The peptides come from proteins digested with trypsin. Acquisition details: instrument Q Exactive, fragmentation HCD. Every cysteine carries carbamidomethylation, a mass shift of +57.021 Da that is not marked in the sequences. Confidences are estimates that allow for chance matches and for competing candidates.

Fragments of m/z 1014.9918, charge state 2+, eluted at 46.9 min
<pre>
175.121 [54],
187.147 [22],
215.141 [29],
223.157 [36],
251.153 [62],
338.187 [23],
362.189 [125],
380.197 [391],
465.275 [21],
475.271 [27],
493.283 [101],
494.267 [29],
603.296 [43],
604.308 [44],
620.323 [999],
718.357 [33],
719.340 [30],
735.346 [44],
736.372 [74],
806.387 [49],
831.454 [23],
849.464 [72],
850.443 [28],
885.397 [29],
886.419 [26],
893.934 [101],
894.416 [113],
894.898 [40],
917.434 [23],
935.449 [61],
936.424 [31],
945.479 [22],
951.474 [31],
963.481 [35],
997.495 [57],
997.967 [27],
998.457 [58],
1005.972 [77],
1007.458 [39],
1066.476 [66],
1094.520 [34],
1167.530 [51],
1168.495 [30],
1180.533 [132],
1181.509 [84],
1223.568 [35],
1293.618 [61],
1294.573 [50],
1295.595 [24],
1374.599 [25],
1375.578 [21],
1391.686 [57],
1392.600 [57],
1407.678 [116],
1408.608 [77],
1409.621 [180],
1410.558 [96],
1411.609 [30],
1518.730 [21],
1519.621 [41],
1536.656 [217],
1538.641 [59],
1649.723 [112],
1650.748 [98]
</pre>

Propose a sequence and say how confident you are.
ELHIENLNMEADPGQYR
Est. probability: 99%

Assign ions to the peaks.
mz,ion
175.121,y1
338.187,y2
620.323,y5
735.346,y6
806.387,y7
1066.476,y9
1180.533,y10
1293.618,y11
893.934,y15^2
380.197,b3
493.283,b4
736.372,b6
849.464,b7
1223.568,b10
603.296,y5-17
917.434,y8-18
885.397,y15-17^2
362.189,b3-18
475.271,b4-18
604.308,b5-18
718.357,b6-18
719.340,b6-17
831.454,b7-18
945.479,b8-18
1392.600,b12-17
215.141,a2
1005.972,precursor-18^2
223.157,int LH-28
251.153,int LH

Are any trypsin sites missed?
Count: 0.

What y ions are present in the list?
y1, y2, y5, y6, y7, y9, y10, y11 and y15.

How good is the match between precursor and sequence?
Expected m/z 1014.9758; deviation +15.7 ppm.